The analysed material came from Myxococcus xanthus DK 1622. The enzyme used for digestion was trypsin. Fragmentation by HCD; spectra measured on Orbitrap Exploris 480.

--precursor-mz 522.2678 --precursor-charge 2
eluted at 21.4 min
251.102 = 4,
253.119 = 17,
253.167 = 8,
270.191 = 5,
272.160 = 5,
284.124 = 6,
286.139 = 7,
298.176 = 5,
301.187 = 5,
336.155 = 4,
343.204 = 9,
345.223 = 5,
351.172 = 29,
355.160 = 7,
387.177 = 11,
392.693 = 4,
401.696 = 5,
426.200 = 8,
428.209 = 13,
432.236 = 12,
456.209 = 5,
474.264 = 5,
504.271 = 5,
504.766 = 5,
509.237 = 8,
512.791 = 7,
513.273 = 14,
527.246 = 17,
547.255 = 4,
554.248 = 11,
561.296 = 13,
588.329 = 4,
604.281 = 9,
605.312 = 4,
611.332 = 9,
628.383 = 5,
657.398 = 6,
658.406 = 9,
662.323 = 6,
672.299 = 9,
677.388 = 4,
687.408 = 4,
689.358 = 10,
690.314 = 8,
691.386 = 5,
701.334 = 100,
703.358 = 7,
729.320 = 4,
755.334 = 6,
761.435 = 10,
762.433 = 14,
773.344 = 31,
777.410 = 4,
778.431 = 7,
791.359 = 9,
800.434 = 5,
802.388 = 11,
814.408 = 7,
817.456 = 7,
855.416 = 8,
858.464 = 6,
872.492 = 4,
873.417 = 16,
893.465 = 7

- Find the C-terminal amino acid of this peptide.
  It is arginine (R).

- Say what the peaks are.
  y3 (432.236); y4 (547.255); y5 (604.281); y6 (701.334); y6 2+ (351.172); y7 (802.388); y7 2+ (401.696); y8 (873.417); b4 (343.204); y7-H2O 2+ (392.693); y8-H2O (855.416); y8-H2O 2+ (428.209)

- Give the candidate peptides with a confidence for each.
    GLATPGDWAR: firm

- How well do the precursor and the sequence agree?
  By calculation the m/z is 522.2671, which means an error of +1.4 ppm.

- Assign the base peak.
  The signal at m/z 701.334 is annotated y6: the last 6 residues (PGDWAR), charge 1+.